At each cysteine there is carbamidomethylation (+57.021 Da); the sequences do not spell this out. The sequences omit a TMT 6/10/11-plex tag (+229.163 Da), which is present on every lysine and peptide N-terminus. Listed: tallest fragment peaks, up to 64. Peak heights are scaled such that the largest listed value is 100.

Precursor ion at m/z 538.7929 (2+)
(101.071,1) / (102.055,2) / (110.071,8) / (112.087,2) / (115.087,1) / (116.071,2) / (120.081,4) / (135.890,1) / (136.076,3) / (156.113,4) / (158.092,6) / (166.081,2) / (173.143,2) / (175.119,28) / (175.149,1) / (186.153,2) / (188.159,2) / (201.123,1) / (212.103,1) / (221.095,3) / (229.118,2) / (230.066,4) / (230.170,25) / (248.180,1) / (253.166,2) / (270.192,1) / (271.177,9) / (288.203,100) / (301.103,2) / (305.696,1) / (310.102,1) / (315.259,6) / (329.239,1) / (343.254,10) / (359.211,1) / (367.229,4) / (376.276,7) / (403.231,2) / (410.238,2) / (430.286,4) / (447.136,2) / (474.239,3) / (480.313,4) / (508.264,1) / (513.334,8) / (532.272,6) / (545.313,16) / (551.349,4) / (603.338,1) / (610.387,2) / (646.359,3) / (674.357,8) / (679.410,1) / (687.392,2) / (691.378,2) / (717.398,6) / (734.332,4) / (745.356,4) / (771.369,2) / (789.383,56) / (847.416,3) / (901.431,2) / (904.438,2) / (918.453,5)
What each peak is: {"immonium E": 102.06, "immonium R-17": 112.09, "y1-17": 158.09, "y1": 175.12, "int(DI-28)": 201.12, "int(DI)": 229.12, "cleaved tag": 230.17, "y2-18": 270.19, "y2-17": 271.18, "y2": 288.20, "a1": 315.26, "b1": 343.25, "y3": 403.23, "b2": 430.29, "int(SDED)": 447.14, "y4": 532.27, "b3": 545.31, "a4": 646.36, "b4": 674.36, "y6": 734.33, "b5-18": 771.37, "b5": 789.38}
Proposed peptides: {"LSDEDIR": "95%", "LSDEDLR": "5%"}
Mods: only the fixed ones | Formula: C42[13C]4H78N11[15N]O17 | Theoretical neutral mass: 1075.5712 Da | Precursor mass error: +0.0 ppm | Matched intensity: 72% | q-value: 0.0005 | Observed mass: 1075.571 Da | Order not fixed by the main ion series: none

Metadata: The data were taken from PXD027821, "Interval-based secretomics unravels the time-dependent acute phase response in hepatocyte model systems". The sample derives from Homo sapiens. The sample: material: secretome (cell culture supernatant). Protein digestion was performed with trypsin. Spectrometer: Q Exactive.